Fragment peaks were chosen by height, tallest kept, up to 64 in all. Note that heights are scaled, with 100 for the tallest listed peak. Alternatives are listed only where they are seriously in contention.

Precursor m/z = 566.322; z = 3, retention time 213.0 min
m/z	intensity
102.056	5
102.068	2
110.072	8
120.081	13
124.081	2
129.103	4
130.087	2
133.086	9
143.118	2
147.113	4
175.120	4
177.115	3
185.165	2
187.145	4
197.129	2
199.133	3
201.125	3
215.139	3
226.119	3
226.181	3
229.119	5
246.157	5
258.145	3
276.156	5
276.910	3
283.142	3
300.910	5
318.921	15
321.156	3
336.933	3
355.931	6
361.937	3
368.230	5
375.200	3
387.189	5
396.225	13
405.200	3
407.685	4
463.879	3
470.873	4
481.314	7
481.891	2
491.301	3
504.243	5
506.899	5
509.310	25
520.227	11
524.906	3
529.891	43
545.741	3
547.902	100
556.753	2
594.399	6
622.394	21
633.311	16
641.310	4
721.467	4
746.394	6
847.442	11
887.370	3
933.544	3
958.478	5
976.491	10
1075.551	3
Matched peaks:
immonium E 102.056
y1-18 129.103
y1-17 130.087
y1 147.113
b3 226.119
y2-18 258.145
y2 276.156
b4 283.142
a5 368.230
y3-18 387.189
b5 396.225
y3 405.200
a6 481.314
b6-18 491.301
b6 509.310
y4 520.227
a7 594.399
b7 622.394
y5 633.311
b8 721.467
y6 746.394
y7 847.442
b10-18 933.544
y8-18 958.478
y8 976.491
y9 1075.551
Proposed sequence: PGAGLLLVETLLDEEK [99%]
Modifications: none | Monoisotopic mass: 1695.9295 Da | From protein: Probable bifunctional dTTP/UTP pyrophosphatase/methyltransferase protein (ASMTL, O95671) | Species: Homo sapiens | Observed mass: 1695.944 Da | Residues the ladder does not order: P1-A3

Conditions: This one is from Homo sapiens. Sample details: material: colorectal tissue, microdissected cells (FFPE); clinical group: cancer. The peptides come from proteins digested with trypsin. The fragmentation method was HCD.